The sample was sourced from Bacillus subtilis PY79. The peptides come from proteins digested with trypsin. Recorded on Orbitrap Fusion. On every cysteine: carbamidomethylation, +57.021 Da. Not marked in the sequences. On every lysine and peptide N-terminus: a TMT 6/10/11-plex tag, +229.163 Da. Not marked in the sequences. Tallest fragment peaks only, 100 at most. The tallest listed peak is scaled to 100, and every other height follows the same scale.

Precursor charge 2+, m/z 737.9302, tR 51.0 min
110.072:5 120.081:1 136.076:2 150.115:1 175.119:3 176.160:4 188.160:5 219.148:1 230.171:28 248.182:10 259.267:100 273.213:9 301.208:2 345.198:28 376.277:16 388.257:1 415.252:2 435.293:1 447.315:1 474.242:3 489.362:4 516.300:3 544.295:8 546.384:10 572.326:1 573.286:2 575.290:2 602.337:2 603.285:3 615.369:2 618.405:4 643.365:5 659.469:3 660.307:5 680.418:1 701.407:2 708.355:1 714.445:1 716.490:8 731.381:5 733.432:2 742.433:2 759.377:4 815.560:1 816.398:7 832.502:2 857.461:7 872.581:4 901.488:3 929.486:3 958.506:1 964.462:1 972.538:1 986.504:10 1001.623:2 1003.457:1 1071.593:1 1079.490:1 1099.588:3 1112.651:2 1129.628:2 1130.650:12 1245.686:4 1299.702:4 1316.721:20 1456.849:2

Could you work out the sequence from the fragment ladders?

The 2+ precursor ion, m/z 737.9302, has neutral mass 1473.846 Da.

Stepping through the y ions from the C-terminus, beginning from water plus a proton (19.018):
y1 376.277: +357.259 = K(+229.16)
y2 489.362: +113.085 = L/I
y3 618.405: +129.043 = E
y4 733.432: +115.027 = D
y5 832.502: +99.070 = V
Difference between MH+ and the last y ion: 642.35 = a gap (residues unknown)

b ions, from the N-terminus, starting at a proton (1.007):
b1 301.208: +300.201 = A with the terminal +229.16
b2 415.252: +114.044 = N
b3 544.295: +129.043 = E
b4 643.365: +99.070 = V
b5 742.433: +99.068 = V
b6 857.461: +115.028 = D
b7 986.504: +129.043 = E
b8 1099.588: +113.084 = L/I
Subtract the last b ion from the whole peptide (MH+, less water): 357.25 = K(+229.16)

The matched sequence, ANEVVDEIK, has a theoretical mass of 1473.844 Da. The masses do not tell L from I, so that choice is not read from the ladders.

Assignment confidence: 99%
Assigned peaks:
  230.171 whole tag
  273.213 a1
  301.208 b1
  376.277 y1
  415.252 b2
  489.362 y2
  516.300 a3
  544.295 b3
  615.369 a4
  618.405 y3
  643.365 b4
  733.432 y4
  742.433 b5
  832.502 y5
  857.461 b6
  958.506 a7
  986.504 b7
  1071.593 a8
  1099.588 b8